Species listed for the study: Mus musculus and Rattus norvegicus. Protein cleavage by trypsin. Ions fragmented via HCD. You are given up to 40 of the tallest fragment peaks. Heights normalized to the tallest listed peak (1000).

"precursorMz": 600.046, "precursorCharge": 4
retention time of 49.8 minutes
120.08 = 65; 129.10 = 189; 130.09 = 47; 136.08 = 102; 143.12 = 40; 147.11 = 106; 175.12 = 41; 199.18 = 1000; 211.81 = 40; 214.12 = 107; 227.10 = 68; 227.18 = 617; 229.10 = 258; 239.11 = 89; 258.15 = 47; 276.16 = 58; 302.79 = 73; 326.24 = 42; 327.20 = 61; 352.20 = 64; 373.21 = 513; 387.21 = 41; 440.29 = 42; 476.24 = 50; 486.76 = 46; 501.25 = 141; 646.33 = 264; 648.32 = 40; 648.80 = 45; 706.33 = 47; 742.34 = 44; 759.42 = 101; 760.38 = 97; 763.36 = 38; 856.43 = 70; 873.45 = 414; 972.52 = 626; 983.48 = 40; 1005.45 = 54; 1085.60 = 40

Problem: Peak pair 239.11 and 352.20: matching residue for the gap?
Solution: The step is 113.09; leucine or isoleucine (L/I) has residue mass 113.08 and matches it.

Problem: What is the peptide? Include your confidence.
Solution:
1. THIYSGTLLDYKDDEGIAEEK (99%)

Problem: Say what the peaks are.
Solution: 129.10 y1-18 | 130.09 y1-17 | 136.08 immonium Y | 147.11 y1 | 239.11 b2 | 258.15 y2-18 | 276.16 y2 | 352.20 b3 | 476.24 y4 | 501.25 int HIYS | 648.80 y11^2 | 706.33 y12^2 | 742.34 b7-18 | 873.45 b8 | 1005.45 y9

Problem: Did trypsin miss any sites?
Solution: n = 1; after K12.

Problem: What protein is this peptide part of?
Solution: Tyrosine-protein kinase (Jak1, A6JRN2, Rattus norvegicus), residues 594 to 614.

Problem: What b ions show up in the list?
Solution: b2, b3 and b8.